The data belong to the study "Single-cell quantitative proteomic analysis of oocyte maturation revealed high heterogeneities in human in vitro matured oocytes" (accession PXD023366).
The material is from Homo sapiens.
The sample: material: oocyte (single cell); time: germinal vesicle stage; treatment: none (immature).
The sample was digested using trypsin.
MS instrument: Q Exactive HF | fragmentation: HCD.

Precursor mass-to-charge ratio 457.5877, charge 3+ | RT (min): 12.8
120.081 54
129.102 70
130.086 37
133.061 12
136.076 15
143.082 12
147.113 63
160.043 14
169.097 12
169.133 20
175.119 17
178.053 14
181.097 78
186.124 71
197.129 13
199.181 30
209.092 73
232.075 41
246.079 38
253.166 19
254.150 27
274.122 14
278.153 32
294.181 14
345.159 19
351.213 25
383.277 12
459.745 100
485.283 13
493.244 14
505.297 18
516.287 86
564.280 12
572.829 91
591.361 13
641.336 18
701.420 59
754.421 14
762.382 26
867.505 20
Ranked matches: {"EPLIRPTASQMK": "confident, 99%"}
Mass error: +1.8 ppm; Intensity explained: 47%; Cleavages seen: 8 of 11; Taxon: Homo sapiens; Neutral mass: 1369.741 Da; Stretches of unproven order: E1-P2, P6-T7, S9-Q10
Explained peaks: 459.745 (y8++); 572.829 (y10++); 516.287 (y9++); 209.092 (b2-H2O+); 129.102 (y1-H2O+); 147.113 (y1+); 130.086 (y1-NH3+); 278.153 (y2+); 762.382 (y7+); 493.244 (y4+); 591.361 (b5-H2O+); 383.277 (internal LIR); 564.280 (y5+)